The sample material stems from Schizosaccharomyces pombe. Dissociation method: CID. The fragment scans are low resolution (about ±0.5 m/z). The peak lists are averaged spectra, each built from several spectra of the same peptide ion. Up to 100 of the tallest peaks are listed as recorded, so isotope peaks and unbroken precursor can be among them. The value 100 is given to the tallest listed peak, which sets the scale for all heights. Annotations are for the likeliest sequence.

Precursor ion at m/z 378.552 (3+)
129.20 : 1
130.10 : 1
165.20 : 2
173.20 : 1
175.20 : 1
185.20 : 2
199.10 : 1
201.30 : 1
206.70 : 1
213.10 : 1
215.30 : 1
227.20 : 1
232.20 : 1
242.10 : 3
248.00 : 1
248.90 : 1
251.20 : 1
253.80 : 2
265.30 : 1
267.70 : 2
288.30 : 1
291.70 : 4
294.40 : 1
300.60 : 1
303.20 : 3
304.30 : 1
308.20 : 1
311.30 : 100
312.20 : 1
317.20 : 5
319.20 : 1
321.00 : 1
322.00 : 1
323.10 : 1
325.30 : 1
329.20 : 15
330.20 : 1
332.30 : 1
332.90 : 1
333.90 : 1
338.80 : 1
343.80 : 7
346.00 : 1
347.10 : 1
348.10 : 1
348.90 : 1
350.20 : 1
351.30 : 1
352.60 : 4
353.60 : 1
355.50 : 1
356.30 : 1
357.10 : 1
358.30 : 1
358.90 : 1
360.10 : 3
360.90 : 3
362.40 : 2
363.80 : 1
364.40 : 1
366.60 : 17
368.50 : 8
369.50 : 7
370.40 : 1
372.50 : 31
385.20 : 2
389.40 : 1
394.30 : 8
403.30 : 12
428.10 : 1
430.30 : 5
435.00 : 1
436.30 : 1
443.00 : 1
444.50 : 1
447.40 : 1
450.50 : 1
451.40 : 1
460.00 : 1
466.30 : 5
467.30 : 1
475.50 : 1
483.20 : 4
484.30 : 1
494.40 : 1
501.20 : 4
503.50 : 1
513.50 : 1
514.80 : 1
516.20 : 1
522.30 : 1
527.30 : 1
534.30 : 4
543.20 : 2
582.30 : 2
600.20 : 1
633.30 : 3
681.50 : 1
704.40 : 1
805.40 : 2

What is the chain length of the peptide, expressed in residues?
A total of 11 residues.

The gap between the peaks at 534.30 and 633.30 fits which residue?
The two peaks differ by 99.00; this matches valine (V), residue mass 99.07.

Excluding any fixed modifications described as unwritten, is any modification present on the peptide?
No, nothing to report.

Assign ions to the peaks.
329.20 = y(3) +PGR | 165.20 = y(3)++ | 430.30 = y(4) +T | 501.20 = y(5) +A | 534.30 = b(5) | 633.30 = b(6) +V | 352.60 = b(7)++ +A | 403.30 = b(8)++ +T | 242.10 = y(5)-H2O++ | 582.30 = y(6)-H2O | 291.70 = y(6)-H2O++ | 466.30 = y(9)-H2O++ | 394.30 = b(8)-H2O++ | 311.30 = y(3)-H2O or y(9)-H2O+++ | 372.50 = precursor-H2O+++

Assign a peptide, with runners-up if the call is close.
SPHIVVATPGR
ID confidence: high